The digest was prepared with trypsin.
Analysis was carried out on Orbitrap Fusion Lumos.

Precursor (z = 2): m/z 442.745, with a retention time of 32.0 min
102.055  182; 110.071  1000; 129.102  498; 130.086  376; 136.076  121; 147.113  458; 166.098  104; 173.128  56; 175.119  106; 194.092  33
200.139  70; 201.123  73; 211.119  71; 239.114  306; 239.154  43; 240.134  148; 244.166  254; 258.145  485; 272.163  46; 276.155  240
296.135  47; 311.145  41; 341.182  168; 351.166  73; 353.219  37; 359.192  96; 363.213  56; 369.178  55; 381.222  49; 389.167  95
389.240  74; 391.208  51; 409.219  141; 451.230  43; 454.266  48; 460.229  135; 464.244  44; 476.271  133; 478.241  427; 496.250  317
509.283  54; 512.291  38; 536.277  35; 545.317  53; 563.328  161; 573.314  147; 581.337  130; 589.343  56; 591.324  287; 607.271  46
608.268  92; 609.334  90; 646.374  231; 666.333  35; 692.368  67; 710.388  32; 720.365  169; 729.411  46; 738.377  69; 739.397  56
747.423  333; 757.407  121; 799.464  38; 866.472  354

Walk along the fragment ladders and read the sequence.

Converting the precursor at m/z 442.745 (2+) to neutral mass gives 883.475 Da.

y ions in order from the C-terminus, measured from water plus a proton (19.018):
y1 147.113: +128.095 = K
y2 276.155: +129.042 = E
y3 389.240: +113.085 = L/I
y4 476.271: +87.031 = S
y6 646.374: +170.103 = possibly A + V, or G + L/I
y7 747.423: +101.049 = T
Delta (MH+ - last y): 137.06 = H

Stepping through the b ions from the N-terminus, beginning from a proton (1.007):
b2 239.114: +238.107 = possibly H + T
b3 296.135: +57.021 = G
b4 409.219: +113.084 = L/I
b5 496.250: +87.031 = S
b6 609.334: +113.084 = L/I
b7 738.377: +129.043 = E
Mass difference, last b ion to MH+ minus H2O: 128.10 = K

The peptide assignment is HTGLSIEK, for which the calculated mass is 883.476 Da. These steps cannot tell L from I.

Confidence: firm, 99%
Fragment matches:
m/z 102.055: immonium E
m/z 110.071: immonium H
m/z 129.102: y1-H2O
m/z 130.086: y1-NH3
m/z 147.113: y1
m/z 173.128: internal LS-CO
m/z 201.123: internal LS
m/z 211.119: a2
m/z 239.114: b2
m/z 258.145: y2-H2O
m/z 276.155: y2
m/z 296.135: b3
m/z 359.192: internal TGLS
m/z 381.222: a4
m/z 389.240: y3
m/z 391.208: b4-H2O
m/z 409.219: b4
m/z 476.271: y4
m/z 478.241: b5-H2O
m/z 496.250: b5
m/z 581.337: a6
m/z 591.324: b6-H2O
m/z 609.334: b6
m/z 646.374: y6
m/z 710.388: a7
m/z 720.365: b7-H2O
m/z 729.411: y7-H2O
m/z 738.377: b7
m/z 747.423: y7